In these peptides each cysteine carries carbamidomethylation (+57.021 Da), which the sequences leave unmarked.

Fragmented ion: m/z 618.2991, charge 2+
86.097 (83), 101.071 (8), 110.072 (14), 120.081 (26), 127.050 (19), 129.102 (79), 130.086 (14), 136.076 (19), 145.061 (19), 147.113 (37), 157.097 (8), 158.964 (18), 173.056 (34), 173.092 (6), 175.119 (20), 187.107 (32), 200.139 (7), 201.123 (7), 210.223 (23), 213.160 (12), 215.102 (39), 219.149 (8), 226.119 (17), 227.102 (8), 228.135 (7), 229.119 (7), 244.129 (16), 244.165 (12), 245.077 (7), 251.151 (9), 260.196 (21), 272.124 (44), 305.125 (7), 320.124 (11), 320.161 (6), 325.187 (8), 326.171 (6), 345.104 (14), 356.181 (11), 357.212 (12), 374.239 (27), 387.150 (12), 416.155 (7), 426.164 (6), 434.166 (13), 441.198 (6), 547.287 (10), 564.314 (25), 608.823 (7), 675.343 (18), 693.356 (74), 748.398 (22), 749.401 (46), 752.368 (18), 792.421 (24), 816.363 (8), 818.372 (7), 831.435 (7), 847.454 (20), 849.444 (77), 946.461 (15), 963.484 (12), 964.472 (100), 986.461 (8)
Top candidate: GDVDGVEW[+3.9949]NIK
Chance of being right: 90%
Mods: oxidation to kynurenine on W8 | Formula: C53H82N14O20 | Precursor mass error: +0.5 ppm | Bonds covered: 9 of 10 | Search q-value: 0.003 | From protein: Late embryogenesis abundant protein LEA-2 subgroup domain-containing protein (NCAV_1764, A0A2K5ATF5) | Taxon: Candidatus Nitrosocaldus | Neutral mass: 1234.584 Da
Peak identities: 86.097: immonium L/I; 129.102: y(1)-H2O; 130.086: y(1)-NH3; 145.061: a(2); 147.113: y(1); 157.097: int. GV; 173.056: b(2); 187.107: int. DV-CO; 200.139: int. NI-CO; 201.123: int. VE-CO; 215.102: int. DV; 228.135: int. NI; 229.119: int. VE; 244.129: a(3); 260.196: y(2); 272.124: b(3); 305.125: int. W[+3.9949]N; 320.124: int. EW[+3.9949]; 357.212: y(3)-NH3; 374.239: y(3); 387.150: b(4); 416.155: int. EW[+3.9949]N-H2O; 426.164: b(5)-H2O; 434.166: int. EW[+3.9949]N; 547.287: y(4)-NH3; 564.314: y(4); 675.343: y(5)-H2O; 693.356: y(5); 792.421: y(6); 831.435: y(7)-H2O; 849.444: y(7); 946.461: y(8)-H2O; 964.472: y(8)

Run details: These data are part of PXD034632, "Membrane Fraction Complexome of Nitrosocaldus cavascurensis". The sample was prepared from Candidatus Nitrosocaldus cavascurensis. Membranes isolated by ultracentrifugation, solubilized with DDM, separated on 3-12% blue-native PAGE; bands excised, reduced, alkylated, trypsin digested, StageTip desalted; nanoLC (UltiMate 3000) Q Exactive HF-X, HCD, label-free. Sample details: material: cell membrane fraction; medium: freshwater medium with 1 mM ammonium chloride and 1 mM pyruvate; setting: bioreactor batch culture at 68 °C, pH 7.0; extract: n-dodecyl-beta-D-maltoside solubilized membrane proteins, blue-native PAGE gel bands. Proteins were proteolysed with trypsin. Note that fragments of known charge are reported as if singly charged.